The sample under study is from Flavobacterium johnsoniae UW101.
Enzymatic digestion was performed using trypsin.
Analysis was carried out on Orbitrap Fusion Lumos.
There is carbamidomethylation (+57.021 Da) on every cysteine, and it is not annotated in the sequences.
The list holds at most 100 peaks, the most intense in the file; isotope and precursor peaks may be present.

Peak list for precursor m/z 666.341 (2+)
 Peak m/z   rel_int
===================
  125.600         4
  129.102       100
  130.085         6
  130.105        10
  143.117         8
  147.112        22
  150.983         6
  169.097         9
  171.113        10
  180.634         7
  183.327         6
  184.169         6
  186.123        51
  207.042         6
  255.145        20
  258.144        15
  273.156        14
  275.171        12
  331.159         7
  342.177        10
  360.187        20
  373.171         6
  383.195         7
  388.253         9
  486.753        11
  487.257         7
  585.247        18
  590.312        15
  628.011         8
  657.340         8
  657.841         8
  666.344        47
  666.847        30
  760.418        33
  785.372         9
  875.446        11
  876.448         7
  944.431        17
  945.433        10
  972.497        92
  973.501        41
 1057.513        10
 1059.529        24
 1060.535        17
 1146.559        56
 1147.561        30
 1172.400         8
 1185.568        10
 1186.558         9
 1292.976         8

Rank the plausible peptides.
GKSSPDGLSDIQK
ID confidence: 0.99

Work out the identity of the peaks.
129.102 [y1-H2O+]; 130.085 [y1-NH3+]; 130.105 [y1-H2O+ iso1]; 143.117 [GL-CO internal]; 147.112 [y1+]; 169.097 [b2-NH3+]; 171.113 [GL internal]; 186.123 [b2+]; 255.145 [b3-H2O+]; 258.144 [y2-NH3+]; 273.156 [b3+]; 275.171 [y2+]; 342.177 [b4-H2O+]; 360.187 [b4+]; 373.171 [DGLS internal]; 388.253 [y3+]; 486.753 [y9++]; 487.257 [y9++ iso1]; 585.247 [PDGLSD internal]; 590.312 [y5+]; 657.340 [precursor-H2O++]; 657.841 [precursor-H2O++ iso1]; 666.344 [precursor++]; 666.847 [precursor++ iso1]; 760.418 [y7+]; 875.446 [y8+]; 876.448 [y8+ iso1]; 944.431 [b10+]; 945.433 [b10+ iso1]; 972.497 [y9+]; 973.501 [y9+ iso1]; 1057.513 [b11+]; 1059.529 [y10+]; 1060.535 [y10+ iso1]; 1146.559 [y11+]; 1147.561 [y11+ iso1]; 1185.568 [b12+]

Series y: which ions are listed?
y1, y2, y3, y5, y7, y8, y9, y10 and y11.

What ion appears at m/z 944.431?
mz=944.431; ion=b10+; description=the first 10 residues (GKSSPDGLSD), charge 1+

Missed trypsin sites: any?
1, after K2.